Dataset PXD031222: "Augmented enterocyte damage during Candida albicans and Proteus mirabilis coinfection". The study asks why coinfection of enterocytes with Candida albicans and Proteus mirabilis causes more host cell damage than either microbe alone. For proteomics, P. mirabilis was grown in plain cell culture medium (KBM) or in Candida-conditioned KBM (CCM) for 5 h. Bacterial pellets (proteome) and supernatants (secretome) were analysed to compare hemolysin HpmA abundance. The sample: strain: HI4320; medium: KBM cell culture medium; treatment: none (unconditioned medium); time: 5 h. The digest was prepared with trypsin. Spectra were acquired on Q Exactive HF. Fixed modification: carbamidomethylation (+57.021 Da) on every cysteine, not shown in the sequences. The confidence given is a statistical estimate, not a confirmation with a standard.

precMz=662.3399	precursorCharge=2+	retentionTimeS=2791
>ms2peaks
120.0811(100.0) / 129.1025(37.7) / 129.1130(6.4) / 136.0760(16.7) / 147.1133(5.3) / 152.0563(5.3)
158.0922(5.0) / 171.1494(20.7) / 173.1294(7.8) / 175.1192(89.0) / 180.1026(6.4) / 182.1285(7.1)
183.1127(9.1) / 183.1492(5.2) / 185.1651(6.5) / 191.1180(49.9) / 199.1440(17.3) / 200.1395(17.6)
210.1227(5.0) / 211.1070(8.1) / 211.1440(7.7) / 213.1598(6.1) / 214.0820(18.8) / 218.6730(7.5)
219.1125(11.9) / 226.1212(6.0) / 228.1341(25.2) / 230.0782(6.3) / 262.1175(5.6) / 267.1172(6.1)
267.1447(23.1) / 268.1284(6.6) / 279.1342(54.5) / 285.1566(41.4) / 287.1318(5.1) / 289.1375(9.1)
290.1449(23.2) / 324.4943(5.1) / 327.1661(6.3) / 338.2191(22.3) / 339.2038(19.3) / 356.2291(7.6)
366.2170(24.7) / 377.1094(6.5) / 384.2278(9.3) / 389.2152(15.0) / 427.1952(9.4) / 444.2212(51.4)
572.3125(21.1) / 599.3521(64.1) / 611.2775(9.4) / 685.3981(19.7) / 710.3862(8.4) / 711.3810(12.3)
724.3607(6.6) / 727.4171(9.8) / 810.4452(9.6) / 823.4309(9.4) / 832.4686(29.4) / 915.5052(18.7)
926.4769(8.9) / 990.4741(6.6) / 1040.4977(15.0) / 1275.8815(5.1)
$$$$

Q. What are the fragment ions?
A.
| m/z | ion |
|---|---|
| 120.0811 | imm F |
| 129.1130 | imm R |
| 158.0922 | y1-NH3 |
| 175.1192 | y1 |
| 214.0820 | b3-H2O |
| 290.1449 | y2 |
| 327.1661 | b4-H2O |
| 427.1952 | y4-NH3 |
| 444.2212 | y4 |
| 572.3125 | y5 |
| 685.3981 | y6 |
| 832.4686 | y7 |
| 915.5052 | y8-CH4SO |

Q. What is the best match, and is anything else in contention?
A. GSSLM[+15.9949]FLKPGDR
Est. probability: 99%